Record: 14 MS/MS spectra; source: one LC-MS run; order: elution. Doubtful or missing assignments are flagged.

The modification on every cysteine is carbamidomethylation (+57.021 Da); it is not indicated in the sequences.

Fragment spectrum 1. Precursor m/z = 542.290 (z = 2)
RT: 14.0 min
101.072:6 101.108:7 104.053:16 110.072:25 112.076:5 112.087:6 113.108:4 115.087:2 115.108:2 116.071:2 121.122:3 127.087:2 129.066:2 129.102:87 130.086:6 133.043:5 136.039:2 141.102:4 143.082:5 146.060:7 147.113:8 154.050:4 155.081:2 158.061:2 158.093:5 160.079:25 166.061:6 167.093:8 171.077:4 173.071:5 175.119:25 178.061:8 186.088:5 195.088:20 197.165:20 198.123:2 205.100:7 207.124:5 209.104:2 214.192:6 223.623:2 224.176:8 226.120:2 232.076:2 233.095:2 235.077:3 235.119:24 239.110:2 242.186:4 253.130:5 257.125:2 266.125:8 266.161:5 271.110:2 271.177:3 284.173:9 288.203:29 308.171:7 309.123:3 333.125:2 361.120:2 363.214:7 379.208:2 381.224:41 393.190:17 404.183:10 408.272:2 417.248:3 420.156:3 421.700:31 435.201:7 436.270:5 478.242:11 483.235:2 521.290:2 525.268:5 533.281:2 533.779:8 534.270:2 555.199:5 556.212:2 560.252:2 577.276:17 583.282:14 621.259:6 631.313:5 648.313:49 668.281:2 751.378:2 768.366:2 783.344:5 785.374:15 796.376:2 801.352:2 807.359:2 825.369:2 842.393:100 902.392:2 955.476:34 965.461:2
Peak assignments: 101.108 -> a1, 110.072 -> imm(H), 112.087 -> imm(R-NH3), 133.043 -> imm(C(cam)), 158.093 -> y1-NH3, 167.093 -> internal-GH-CO, 175.119 -> y1, 195.088 -> internal-GH, 209.104 -> internal-HA, 214.192 -> a2, 224.176 -> b2-H2O, 232.076 -> internal-AC, 242.186 -> b2, 266.125 -> internal-GHA, 271.177 -> y2-NH3, 288.203 -> y2, 308.171 -> internal-IGH, 361.120 -> internal-ACE, 379.208 -> internal-IGHA, 393.190 -> y6++, 408.272 -> a4, 417.248 -> y3, 421.700 -> y7++, 436.270 -> b4, 478.242 -> y8++, 533.281 -> p-H2O++, 533.779 -> p-NH3++, 560.252 -> y4-NH3, 577.276 -> y4, 648.313 -> y5, 785.374 -> y6, 796.376 -> b7, 825.369 -> y7-NH3, 842.393 -> y7, 955.476 -> y8
Leading candidate: KIGHACELR
Estimated probability: 99%
Mods: only the fixed ones
Matched intensity: 51%
Neutral mass: 1082.565 Da

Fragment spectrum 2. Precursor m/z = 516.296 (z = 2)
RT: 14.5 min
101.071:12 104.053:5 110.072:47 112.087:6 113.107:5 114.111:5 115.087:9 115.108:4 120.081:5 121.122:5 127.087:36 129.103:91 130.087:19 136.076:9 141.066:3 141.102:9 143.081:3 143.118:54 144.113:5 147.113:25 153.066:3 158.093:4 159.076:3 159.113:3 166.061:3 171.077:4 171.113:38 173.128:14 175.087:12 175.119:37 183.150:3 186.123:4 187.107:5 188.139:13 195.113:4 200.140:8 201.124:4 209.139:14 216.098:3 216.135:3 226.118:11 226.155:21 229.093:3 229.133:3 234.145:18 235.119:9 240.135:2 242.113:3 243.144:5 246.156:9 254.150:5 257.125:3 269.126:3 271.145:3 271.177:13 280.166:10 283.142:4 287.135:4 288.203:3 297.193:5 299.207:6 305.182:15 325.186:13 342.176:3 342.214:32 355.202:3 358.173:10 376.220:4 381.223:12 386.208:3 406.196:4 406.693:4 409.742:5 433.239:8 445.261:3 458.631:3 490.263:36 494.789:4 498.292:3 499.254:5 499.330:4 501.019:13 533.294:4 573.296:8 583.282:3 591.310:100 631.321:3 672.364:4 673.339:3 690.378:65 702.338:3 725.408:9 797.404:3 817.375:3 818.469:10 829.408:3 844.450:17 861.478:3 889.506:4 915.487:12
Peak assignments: 115.087 -> a1, 129.103 -> y1-H2O, 130.087 -> y1-NH3, 143.081 -> b1, 147.113 -> y1, 186.123 -> a2, 216.098 -> internal-TGG, 216.135 -> y2-H2O, 234.145 -> y2, 257.125 -> internal-GGAA, 287.135 -> internal-TGGA, 299.207 -> internal-AKV, 305.182 -> y3, 325.186 -> b3-NH3, 342.214 -> b3, 355.202 -> b8-H2O++, 376.220 -> y4, 409.742 -> y9++, 433.239 -> y5, 445.261 -> y10++, 490.263 -> y6, 573.296 -> y7-H2O, 591.310 -> y7, 672.364 -> y8-H2O, 690.378 -> y8, 818.469 -> y9, 889.506 -> y10
Leading candidate: [+43.0058]-VAKVTGGAASK
Estimated probability: 99%
Mods: carbamylation on the N-terminus
Matched intensity: 44%
Neutral mass: 1030.577 Da

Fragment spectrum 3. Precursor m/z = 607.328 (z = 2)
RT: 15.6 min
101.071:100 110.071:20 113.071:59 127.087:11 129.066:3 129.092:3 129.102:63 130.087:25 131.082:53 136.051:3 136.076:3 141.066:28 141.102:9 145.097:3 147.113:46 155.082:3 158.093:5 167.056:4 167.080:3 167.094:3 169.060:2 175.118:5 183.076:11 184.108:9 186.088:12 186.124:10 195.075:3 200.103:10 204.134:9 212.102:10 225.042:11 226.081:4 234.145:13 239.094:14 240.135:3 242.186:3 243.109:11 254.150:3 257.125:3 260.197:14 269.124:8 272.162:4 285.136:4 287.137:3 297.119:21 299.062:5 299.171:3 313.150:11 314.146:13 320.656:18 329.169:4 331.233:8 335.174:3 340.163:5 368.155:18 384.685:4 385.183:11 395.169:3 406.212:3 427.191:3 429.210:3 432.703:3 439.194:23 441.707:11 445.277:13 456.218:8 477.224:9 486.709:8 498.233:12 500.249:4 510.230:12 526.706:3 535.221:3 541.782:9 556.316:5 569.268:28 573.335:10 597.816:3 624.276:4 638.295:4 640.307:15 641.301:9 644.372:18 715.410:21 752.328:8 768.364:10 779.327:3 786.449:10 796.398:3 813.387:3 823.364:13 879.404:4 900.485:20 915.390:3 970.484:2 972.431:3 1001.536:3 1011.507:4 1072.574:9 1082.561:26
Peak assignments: 101.071 -> imm(Q), 129.102 -> y1-H2O, 130.087 -> y1-NH3, 147.113 -> y1, 242.186 -> y2-H2O, 260.197 -> y2, 331.233 -> y3, 445.277 -> y4, 573.335 -> y5, 644.372 -> y6, 715.410 -> y7, 786.449 -> y8, 900.485 -> y9, 1001.536 -> y10, 1072.574 -> y11
Leading candidate: [+42.0106]-VATNAAAQNAIK
Estimated probability: 90%
Mods: acetylation on the N-terminus
Matched intensity: 33%
Neutral mass: 1212.641 Da

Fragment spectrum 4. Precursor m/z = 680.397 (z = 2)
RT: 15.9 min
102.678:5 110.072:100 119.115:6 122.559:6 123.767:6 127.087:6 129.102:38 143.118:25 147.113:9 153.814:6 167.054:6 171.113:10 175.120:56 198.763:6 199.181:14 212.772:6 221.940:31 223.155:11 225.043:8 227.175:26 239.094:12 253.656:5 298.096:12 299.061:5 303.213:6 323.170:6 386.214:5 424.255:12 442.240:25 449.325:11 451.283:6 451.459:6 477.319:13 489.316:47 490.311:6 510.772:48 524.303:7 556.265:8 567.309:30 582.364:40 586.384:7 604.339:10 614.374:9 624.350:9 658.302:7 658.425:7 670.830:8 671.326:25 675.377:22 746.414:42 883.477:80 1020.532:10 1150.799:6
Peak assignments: 110.072 -> imm(H), 175.120 -> y1, 199.181 -> a2, 227.175 -> b2, 303.213 -> y2, 442.240 -> y8++, 449.325 -> a4, 477.319 -> b4, 489.316 -> y4, 510.772 -> y9++, 567.309 -> y10++, 586.384 -> a5, 604.339 -> y5, 614.374 -> b5, 675.377 -> y6, 746.414 -> y7, 883.477 -> y8, 1020.532 -> y9
Leading candidate: ILLHHAAN[+0.9840]SVKR
Estimated probability: 99%
Mods: deamidation on N8
Matched intensity: 60%
Neutral mass: 1358.779 Da

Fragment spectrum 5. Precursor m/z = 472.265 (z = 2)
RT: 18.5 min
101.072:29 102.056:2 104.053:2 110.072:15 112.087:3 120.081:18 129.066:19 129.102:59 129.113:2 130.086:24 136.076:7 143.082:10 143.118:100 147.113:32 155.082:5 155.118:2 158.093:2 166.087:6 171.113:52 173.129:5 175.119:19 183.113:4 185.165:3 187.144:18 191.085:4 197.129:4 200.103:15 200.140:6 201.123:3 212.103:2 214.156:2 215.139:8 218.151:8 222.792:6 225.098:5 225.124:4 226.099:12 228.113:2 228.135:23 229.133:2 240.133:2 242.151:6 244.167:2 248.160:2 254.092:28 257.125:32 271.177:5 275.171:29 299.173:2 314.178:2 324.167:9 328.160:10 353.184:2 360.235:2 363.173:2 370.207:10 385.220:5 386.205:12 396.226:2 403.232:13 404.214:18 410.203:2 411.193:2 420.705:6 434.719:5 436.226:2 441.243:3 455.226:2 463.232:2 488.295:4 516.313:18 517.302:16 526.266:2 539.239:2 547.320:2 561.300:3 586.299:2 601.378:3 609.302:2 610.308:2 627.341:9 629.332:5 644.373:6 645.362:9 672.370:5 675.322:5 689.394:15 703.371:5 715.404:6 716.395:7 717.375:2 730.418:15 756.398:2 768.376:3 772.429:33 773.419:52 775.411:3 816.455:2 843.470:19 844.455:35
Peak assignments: 101.072 -> imm(Q), 129.066 -> internal-AG, 129.102 -> y1-H2O, 130.086 -> y1-NH3, 143.118 -> a2, 147.113 -> y1, 171.113 -> b2, 200.103 -> internal-AGA, 200.140 -> a3, 201.123 -> y2-NH3, 214.156 -> internal-IQ-CO, 218.151 -> y2, 228.135 -> b3, 242.151 -> internal-IQ, 257.125 -> internal-QGA, 271.177 -> a4, 275.171 -> y3, 299.173 -> b4, 370.207 -> internal-IQGA, 385.220 -> y4-H2O, 386.205 -> y4-NH3, 403.232 -> y4, 410.203 -> b5-H2O, 411.193 -> b5-NH3, 516.313 -> y5, 645.362 -> y6, 716.395 -> y7, 756.398 -> y8-NH3, 773.419 -> y8, 844.455 -> y9
Leading candidate: VAGAQ[+0.9840]IQGAK
Estimated probability: 98%
Mods: deamidation on Q5
Matched intensity: 58%
Neutral mass: 942.515 Da

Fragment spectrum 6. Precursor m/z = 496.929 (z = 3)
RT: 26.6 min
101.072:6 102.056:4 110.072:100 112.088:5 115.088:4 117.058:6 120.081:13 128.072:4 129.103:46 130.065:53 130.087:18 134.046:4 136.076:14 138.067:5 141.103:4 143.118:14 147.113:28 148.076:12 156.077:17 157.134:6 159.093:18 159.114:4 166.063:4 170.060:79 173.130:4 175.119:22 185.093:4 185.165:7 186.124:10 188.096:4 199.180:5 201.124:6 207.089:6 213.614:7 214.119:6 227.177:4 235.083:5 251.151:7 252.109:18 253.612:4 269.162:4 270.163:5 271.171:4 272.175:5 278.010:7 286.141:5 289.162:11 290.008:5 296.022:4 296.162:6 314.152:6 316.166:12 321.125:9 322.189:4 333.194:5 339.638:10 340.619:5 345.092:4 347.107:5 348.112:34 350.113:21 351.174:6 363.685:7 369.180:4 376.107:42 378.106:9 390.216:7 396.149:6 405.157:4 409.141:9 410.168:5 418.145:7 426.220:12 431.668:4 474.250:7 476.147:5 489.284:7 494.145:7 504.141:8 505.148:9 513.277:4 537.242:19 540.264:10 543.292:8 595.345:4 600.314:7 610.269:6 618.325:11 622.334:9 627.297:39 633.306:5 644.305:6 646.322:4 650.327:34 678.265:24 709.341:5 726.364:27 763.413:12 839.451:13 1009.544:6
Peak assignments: 110.072 -> imm(H), 112.088 -> imm(R-NH3), 175.119 -> y1, 213.614 -> y4++, 235.083 -> b2-NH3, 252.109 -> b2, 286.141 -> internal-VQ[+0.9840]G, 289.162 -> y3, 314.152 -> y6++, 351.174 -> b3, 363.685 -> y7++, 426.220 -> y4, 537.242 -> b5, 540.264 -> y5, 610.269 -> y6-NH3, 622.334 -> a6, 627.297 -> y6, 633.306 -> b6-NH3, 650.327 -> b6, 709.341 -> y7-NH3, 726.364 -> y7, 763.413 -> b7, 839.451 -> y8
Leading candidate: HNVQ[+0.9840]GIIVSNHGGR
Estimated probability: 99%
Mods: deamidation on Q4
Matched intensity: 32%
Neutral mass: 1487.765 Da

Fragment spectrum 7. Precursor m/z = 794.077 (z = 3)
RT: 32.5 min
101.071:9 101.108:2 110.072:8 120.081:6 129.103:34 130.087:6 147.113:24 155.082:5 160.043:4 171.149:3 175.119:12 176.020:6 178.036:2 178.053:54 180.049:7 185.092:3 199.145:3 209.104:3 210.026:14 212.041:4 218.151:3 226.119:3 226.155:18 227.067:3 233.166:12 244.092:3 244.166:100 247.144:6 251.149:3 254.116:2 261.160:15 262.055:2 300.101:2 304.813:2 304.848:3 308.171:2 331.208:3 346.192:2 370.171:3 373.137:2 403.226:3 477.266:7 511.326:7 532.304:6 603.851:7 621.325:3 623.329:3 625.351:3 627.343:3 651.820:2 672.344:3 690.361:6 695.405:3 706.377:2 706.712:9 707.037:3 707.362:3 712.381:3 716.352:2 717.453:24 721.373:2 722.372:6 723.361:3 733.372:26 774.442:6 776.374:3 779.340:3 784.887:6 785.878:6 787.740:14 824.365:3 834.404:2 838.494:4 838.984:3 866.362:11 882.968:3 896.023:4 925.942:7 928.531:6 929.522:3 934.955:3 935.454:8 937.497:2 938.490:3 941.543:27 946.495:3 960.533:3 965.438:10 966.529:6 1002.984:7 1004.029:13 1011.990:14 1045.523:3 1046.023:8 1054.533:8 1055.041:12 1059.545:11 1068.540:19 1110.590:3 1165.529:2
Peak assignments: 101.071 -> imm(Q), 101.108 -> imm(K), 129.103 -> y1-H2O, 130.087 -> y1-NH3, 147.113 -> y1, 226.155 -> y2-H2O, 227.067 -> b2-H2O, 244.166 -> y2, 373.137 -> b3, 511.326 -> y5, 695.405 -> y7, 707.362 -> b12++, 774.442 -> y15++, 787.740 -> p-H2O+++, 834.404 -> b15-NH3++, 838.494 -> y16++, 896.023 -> y17++, 925.942 -> b17-H2O++, 934.955 -> b17++, 935.454 -> b17++ isotope, 960.533 -> y18++, 966.529 -> y10, 1002.984 -> b19-H2O++, 1011.990 -> b19++, 1068.540 -> b20++
Leading candidate: EDQSEDKKRPSLPSSPSPGLPK picked at isotope +1
Estimated probability: 90%
Mods: none
Matched intensity: 39%
Neutral mass: 2379.209 Da (M+1 peak)

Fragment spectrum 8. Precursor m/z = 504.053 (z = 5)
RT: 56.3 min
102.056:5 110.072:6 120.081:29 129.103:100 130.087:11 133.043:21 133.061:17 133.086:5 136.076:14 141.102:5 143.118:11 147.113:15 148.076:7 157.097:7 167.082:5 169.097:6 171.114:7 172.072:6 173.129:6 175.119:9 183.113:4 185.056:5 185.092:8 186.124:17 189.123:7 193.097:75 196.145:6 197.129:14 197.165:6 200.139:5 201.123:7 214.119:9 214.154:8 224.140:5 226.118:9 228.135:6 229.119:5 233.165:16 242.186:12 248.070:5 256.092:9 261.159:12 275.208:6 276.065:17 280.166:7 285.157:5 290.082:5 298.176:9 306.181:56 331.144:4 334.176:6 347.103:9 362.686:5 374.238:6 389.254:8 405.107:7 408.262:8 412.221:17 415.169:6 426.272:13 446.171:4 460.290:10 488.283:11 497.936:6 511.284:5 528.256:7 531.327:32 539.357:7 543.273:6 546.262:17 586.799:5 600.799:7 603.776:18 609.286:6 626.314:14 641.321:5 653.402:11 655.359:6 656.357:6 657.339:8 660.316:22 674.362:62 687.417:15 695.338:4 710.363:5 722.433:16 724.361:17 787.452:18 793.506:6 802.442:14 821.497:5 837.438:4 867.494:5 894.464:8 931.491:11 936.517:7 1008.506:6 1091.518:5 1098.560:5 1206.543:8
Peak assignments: 102.056 -> imm(E), 129.103 -> y1-H2O, 130.087 -> y1-NH3, 133.043 -> imm(C(cam)), 147.113 -> y1, 228.135 -> internal-GVA, 242.186 -> b2, 275.208 -> y2, 280.166 -> internal-IPS-H2O, 298.176 -> internal-IPS, 331.144 -> internal-CAV, 347.103 -> internal-DCA, 389.254 -> y3, 405.107 -> internal-DCE, 408.262 -> b4-H2O, 412.221 -> internal-PSLN, 426.272 -> b4, 446.171 -> internal-VDCA, 460.290 -> y4, 531.327 -> y5, 539.357 -> b5, 546.262 -> y10++, 603.776 -> y11++, 626.314 -> internal-PSLNVD, 653.402 -> b6, 660.316 -> y12++, 687.417 -> y7, 802.442 -> y8, 867.494 -> b8, 931.491 -> y9, 1091.518 -> y10, 1098.560 -> b10, 1206.543 -> y11
Leading candidate: KIPSLNVDCAVLDCEDGVAANKK
Estimated probability: 90%
Mods: only the fixed ones
Matched intensity: 39%
Neutral mass: 2515.229 Da

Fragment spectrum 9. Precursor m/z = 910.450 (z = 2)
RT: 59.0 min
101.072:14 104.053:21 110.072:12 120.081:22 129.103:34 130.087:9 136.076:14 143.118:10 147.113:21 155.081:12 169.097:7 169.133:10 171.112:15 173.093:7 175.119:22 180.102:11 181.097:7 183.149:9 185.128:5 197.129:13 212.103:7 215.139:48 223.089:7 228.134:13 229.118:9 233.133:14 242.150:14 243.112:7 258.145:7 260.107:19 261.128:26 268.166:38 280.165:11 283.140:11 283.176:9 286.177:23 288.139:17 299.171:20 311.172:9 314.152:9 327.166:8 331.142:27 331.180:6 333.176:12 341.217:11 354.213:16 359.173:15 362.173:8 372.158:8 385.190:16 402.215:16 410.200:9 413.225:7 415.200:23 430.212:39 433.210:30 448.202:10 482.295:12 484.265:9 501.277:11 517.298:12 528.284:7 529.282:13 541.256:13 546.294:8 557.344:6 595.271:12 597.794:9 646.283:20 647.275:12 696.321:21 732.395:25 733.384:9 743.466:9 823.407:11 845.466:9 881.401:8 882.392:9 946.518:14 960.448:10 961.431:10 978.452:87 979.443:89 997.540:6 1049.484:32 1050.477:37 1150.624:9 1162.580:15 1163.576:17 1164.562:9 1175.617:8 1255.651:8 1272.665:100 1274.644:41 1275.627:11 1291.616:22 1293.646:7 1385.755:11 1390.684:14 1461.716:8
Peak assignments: 101.072 -> imm(Q), 104.053 -> imm(M), 120.081 -> imm(F), 129.103 -> a2, 130.087 -> y1-NH3, 147.113 -> y1, 242.150 -> internal-AAV, 258.145 -> y2-H2O, 260.107 -> internal-GMA, 283.140 -> internal-PGQ, 288.139 -> b3, 331.142 -> internal-GMAA, 331.180 -> a4, 333.176 -> y3, 359.173 -> b4, 402.215 -> a5, 430.212 -> b5, 448.202 -> y4, 529.282 -> b6, 595.271 -> y5, 646.283 -> internal-PGQTFD, 696.321 -> y6, 823.407 -> y16-H2O++, 881.401 -> y8, 960.448 -> y9-H2O, 961.431 -> y9-NH3, 978.452 -> y9, 1049.484 -> y10, 1162.580 -> y11, 1163.576 -> y11 isotope, 1291.616 -> y12, 1390.684 -> y13, 1461.716 -> y14
Leading candidate: VGMAAVQ[+0.9840]LAPGQTFDGEK
Estimated probability: 95%
Mods: deamidation on Q7
Matched intensity: 37%
Neutral mass: 1818.885 Da
Probably co-isolated: ATLM[+15.9949]LPTQTISQGAIEK/2 at m/z 909.49, with 173.093 -> b2, 286.177 -> b3, 433.210 -> b4, 517.298 -> y5, 546.294 -> b5, 845.466 -> y8, 946.518 -> y9, 1385.755 -> y13

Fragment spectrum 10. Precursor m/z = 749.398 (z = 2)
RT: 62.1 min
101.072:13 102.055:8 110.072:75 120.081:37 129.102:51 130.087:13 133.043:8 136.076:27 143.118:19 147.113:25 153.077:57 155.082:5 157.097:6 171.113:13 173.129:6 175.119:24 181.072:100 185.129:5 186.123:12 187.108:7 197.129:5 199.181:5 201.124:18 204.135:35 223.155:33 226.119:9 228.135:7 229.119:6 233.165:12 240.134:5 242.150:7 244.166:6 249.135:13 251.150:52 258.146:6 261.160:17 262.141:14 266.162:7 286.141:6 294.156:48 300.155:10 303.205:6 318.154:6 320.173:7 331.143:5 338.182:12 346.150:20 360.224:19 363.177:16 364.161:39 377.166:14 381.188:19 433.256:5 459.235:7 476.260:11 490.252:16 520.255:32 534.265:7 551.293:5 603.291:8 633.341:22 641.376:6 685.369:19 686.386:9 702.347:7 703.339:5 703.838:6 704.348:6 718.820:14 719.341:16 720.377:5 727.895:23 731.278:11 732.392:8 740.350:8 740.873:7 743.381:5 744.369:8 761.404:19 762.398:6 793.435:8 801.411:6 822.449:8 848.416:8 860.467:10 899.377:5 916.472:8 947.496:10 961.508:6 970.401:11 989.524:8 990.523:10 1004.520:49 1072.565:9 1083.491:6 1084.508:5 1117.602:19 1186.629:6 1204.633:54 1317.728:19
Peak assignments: 101.072 -> imm(Q), 110.072 -> imm(H), 129.102 -> y1-H2O, 130.087 -> y1-NH3, 133.043 -> imm(C(cam)), 143.118 -> internal-LG-CO, 147.113 -> y1, 153.077 -> a1, 157.097 -> internal-GV, 171.113 -> internal-LG, 173.129 -> internal-LS-CO, 181.072 -> b1, 186.123 -> y2-H2O, 187.108 -> y2-NH3, 201.124 -> internal-LS, 204.135 -> y2, 228.135 -> internal-VQ, 240.134 -> internal-SLG-H2O, 242.150 -> internal-QL, 258.146 -> internal-SLG, 266.162 -> a2, 294.156 -> b2, 303.205 -> y3, 331.143 -> internal-LCG, 360.224 -> y4, 363.177 -> b3-H2O, 381.188 -> b3, 476.260 -> b4-H2O, 520.255 -> y5, 551.293 -> b5, 633.341 -> y6, 744.369 -> y7-NH3, 761.404 -> y7, 848.416 -> b8-NH3, 860.467 -> y8, 947.496 -> y9, 961.508 -> b9-NH3, 1004.520 -> y10, 1117.602 -> y11, 1186.629 -> y12-H2O, 1204.633 -> y12, 1317.728 -> y13
Leading candidate: [+43.0058]-HLSLGSVQLCGVGK
Estimated probability: 99%
Mods: carbamylation on the N-terminus
Matched intensity: 57%
Neutral mass: 1496.781 Da

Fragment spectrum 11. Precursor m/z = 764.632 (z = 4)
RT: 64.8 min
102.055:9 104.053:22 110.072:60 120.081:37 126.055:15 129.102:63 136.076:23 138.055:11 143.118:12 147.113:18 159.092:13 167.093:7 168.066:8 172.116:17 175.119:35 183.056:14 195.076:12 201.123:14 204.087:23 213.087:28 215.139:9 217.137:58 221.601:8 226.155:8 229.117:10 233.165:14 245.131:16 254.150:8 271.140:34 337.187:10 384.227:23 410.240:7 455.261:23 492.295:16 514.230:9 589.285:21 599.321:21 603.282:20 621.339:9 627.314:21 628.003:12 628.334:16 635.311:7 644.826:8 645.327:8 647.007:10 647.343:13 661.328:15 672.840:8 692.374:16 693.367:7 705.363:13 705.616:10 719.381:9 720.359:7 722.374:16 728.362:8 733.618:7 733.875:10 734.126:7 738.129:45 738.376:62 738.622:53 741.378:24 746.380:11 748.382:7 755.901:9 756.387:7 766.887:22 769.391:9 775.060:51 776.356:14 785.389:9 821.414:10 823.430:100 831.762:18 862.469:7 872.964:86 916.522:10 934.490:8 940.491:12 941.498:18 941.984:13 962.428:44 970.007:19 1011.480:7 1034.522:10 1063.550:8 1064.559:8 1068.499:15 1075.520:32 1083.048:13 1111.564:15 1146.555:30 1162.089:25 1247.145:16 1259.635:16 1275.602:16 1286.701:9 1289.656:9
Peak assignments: 102.055 -> imm(E), 104.053 -> imm(M), 110.072 -> imm(H), 120.081 -> imm(F), 175.119 -> y1, 492.295 -> y4, 621.339 -> y5, 628.003 -> y16+++, 628.334 -> y16+++ isotope, 645.327 -> y11++, 647.007 -> y17+++, 647.343 -> y17+++ isotope, 692.374 -> y6, 722.374 -> y19+++, 741.378 -> y20+++, 766.887 -> y13++, 775.060 -> y21+++, 821.414 -> y7, 823.430 -> y14++, 831.762 -> y23+++, 872.964 -> y15++, 934.490 -> y8, 941.498 -> y16++, 970.007 -> y17++, 1034.522 -> y18++, 1063.550 -> y9, 1064.559 -> y9 isotope, 1083.048 -> y19++, 1111.564 -> y20++, 1162.089 -> y21++, 1247.145 -> y23++, 1289.656 -> y11
Leading candidate: [+42.0106]-M[+15.9949]LEMGITGPEGHVLSRPEELEAEAVFR
Estimated probability: 50%
Alternative assignments: [+42.0106]-MLEM[+15.9949]GITGPEGHVLSRPEELEAEAVFR (40%)
Positional isomers that this scan does not fully resolve.
Neutral mass: 3054.499 Da

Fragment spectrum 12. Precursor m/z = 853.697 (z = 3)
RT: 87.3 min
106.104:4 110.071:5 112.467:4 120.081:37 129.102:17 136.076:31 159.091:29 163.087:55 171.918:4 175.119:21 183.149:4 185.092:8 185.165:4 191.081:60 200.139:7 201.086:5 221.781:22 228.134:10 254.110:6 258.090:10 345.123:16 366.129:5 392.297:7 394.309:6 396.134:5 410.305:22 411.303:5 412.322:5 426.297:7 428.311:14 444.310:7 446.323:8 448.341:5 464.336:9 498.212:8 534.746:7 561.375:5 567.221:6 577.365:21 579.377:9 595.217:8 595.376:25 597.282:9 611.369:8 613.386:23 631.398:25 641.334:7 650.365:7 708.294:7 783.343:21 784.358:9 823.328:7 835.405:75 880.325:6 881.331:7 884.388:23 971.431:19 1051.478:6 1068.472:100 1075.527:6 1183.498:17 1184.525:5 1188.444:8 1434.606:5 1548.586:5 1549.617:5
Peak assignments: 120.081 -> imm(F), 136.076 -> imm(Y), 163.087 -> a1, 175.119 -> y1, 185.092 -> internal-PS, 191.081 -> b1, 258.090 -> internal-PC, 345.123 -> internal-PCS, 366.129 -> internal-DSY, 498.212 -> y3, 534.746 -> y9++, 595.217 -> internal-PCSSY, 597.282 -> y4, 708.294 -> y12-H2O++, 783.343 -> y6, 884.388 -> y7, 971.431 -> y8, 1068.472 -> y9, 1183.498 -> y10
Leading candidate: [+43.0058]-FLPCSSYIDSYDPSTGEVYCR
Estimated probability: 90%
Mods: carbamylation on the N-terminus
Matched intensity: 48%
Neutral mass: 2558.069 Da

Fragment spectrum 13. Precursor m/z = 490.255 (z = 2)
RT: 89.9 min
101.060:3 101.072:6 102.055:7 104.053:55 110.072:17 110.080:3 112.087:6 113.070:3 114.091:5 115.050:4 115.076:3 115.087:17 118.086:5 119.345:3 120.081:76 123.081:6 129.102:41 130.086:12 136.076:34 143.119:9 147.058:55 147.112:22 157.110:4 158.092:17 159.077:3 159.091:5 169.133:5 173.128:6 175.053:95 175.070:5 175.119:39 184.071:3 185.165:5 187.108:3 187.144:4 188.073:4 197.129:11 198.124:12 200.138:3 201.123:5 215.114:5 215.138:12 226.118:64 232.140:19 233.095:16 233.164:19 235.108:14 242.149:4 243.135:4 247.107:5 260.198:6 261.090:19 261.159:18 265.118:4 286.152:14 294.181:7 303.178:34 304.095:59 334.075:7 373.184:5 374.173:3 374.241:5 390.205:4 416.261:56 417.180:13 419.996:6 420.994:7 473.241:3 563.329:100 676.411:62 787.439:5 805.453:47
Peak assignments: 102.055 -> imm(E), 104.053 -> imm(M), 112.087 -> imm(R-NH3), 120.081 -> imm(F), 147.058 -> a1, 157.110 -> y1-H2O, 158.092 -> y1-NH3, 175.053 -> b1, 175.119 -> y1, 215.114 -> y2-NH3, 215.138 -> internal-EL-CO, 232.140 -> y2, 233.164 -> internal-LF-CO, 242.149 -> internal-LAG, 243.135 -> internal-EL, 261.159 -> internal-LF, 286.152 -> y3-NH3, 303.178 -> y3, 304.095 -> b2, 374.241 -> internal-LFL, 390.205 -> internal-ELF, 416.261 -> y4, 417.180 -> b3, 563.329 -> y5, 676.411 -> y6, 787.439 -> y7-H2O, 805.453 -> y7
Leading candidate: [+43.0058]-MELFLAGR
Estimated probability: 99%
Mods: carbamylation on the N-terminus
Matched intensity: 66%
Neutral mass: 978.495 Da

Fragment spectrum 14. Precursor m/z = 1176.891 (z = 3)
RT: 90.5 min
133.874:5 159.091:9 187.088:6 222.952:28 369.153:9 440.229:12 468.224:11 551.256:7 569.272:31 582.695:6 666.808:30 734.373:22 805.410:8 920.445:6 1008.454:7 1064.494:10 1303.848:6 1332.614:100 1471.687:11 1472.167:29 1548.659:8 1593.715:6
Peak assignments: 159.091 -> imm(W), 369.153 -> b3-NH3, 468.224 -> b4-NH3, 569.272 -> b5-NH3, 666.808 -> y15++, 734.373 -> y8, 805.410 -> y9, 920.445 -> y10, 1064.494 -> y12, 1332.614 -> y15, 1471.687 -> y30++, 1548.659 -> y17
Leading candidate: QAWVTPFTSGDKIGCFALSEPGNGSDAGAASTTAR picked at isotope +1
Estimated probability: 60%
Neutral mass: 3527.651 Da (M+1 peak)

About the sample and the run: The sample under study is from Homo sapiens. Sample conditions: material: liver tissue; method: LC-MS/MS, Q Exactive HF. The proteins had been digested by trypsin. The technique used to fragment the peptides was HCD.